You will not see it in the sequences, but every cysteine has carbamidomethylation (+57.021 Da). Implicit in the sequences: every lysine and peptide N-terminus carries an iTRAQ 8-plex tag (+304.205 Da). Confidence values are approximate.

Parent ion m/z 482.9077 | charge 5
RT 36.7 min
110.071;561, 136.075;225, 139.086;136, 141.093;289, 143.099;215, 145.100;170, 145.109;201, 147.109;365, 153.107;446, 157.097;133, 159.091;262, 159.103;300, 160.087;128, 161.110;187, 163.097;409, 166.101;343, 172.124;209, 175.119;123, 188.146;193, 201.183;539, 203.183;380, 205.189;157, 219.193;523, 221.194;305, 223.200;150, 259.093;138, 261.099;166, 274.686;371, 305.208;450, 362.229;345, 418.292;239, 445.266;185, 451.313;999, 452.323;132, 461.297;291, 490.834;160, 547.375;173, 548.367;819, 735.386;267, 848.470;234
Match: GTTGGGLVVGTIIKPK
Confidence: 0.90
Runners-up: n/a
Modifications: only the fixed ones | Monoisotopic mass: 2409.5087 Da | Precursor mass error: -2.7 ppm | Backbone bonds with an ion: 7 of 15 | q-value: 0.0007 | Protein match: ribulose-bisphosphate carboxylase (rbcL, U3NHZ5) | Protein positions: 197-212 | Observed mass: 2409.502 Da | Residues the ladder does not order: T2-G6, V8-I12
Ions assigned:
m/z 274.686: y2 2+
m/z 305.208: whole tag
m/z 362.229: b1
m/z 445.266: b2-H2O
m/z 451.313: y1
m/z 490.834: y3 2+
m/z 547.375: y4 2+
m/z 548.367: y2
m/z 735.386: b6
m/z 848.470: b7

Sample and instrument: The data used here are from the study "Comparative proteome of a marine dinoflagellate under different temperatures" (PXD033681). Organism of origin: Prorocentrum donghaiense. Trizol protein extraction, reduction/alkylation, trypsin digestion, C18 desalting, iTRAQ 8-plex labelling, high-pH reversed-phase fractionation, nano-LC-MS/MS on a Q Exactive. The sample: material: cells; medium: K medium in filtered seawater (30 psu); itraq mix: 19, 22, 25 and 28 °C, two biological replicates each. Protease: trypsin. The measurements used Q Exactive as the mass spectrometer and HCD for fragmentation.